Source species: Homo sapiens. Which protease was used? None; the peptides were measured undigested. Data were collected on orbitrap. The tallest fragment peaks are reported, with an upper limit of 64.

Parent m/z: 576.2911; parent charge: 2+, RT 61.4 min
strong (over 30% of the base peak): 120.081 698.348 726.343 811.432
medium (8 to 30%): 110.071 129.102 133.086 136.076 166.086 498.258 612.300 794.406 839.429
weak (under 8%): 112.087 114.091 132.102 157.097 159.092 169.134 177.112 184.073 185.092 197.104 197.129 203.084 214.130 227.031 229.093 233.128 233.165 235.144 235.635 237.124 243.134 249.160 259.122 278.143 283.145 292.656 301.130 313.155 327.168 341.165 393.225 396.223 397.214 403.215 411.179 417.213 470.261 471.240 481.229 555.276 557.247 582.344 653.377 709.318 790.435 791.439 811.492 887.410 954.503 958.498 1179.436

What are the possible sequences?
GRFHGGNLFF
Chance of being right: 0.99

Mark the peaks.
726.343	b7
120.081	imm(F)
811.432	a8
698.348	a7
612.300	b6
839.429	b8
110.071	imm(H)
166.086	y1
498.258	b4
278.143	b5(2+)
470.261	a4
313.155	y2
197.104	b2-NH3
214.130	b2
709.318	b7-NH3
481.229	b4-NH3
555.276	b5
229.093	int GGN
112.087	imm(R-NH3)